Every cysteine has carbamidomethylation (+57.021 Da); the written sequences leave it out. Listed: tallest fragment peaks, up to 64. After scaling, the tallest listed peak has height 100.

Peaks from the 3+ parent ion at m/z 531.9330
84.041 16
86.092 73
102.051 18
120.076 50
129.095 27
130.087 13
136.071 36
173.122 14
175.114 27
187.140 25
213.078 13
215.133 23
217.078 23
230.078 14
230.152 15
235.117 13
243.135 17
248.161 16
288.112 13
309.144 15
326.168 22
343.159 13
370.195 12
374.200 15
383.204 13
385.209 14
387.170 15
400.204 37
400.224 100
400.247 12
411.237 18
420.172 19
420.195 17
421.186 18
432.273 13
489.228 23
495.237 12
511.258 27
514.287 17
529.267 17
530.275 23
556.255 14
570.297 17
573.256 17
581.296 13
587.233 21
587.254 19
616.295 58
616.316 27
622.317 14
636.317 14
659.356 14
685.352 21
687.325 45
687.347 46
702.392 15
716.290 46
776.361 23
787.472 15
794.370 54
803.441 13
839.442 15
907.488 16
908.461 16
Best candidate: DPIYFTGLASEPGAR 99%
Chemical formula: C72H108N18O23; Calculated monoisotopic mass: 1592.7835 Da; Matched intensity: 31%
What each peak is: 175.114 y1, 326.168 b3, 374.200 int. PIY, 383.204 y4-17, 400.224 y4, 489.228 b4, 511.258 y5-18, 529.267 y5, 616.295 y6, 622.317 int. PIYFT, 687.347 y7, 776.361 b7-18, 794.370 b7, 839.442 y9-18

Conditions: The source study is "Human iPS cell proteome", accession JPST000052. This one is from Homo sapiens. Tryptic digest of iPS cell lysate analysed by one-shot nano LC-MS/MS on meter-scale monolithic silica capillary columns with a TripleTOF 5600. Conditions of this sample: strain: 201B7 (induced pluripotent stem cell line); material: cells. Proteins were digested with trypsin. Data acquired on TripleTOF 5600.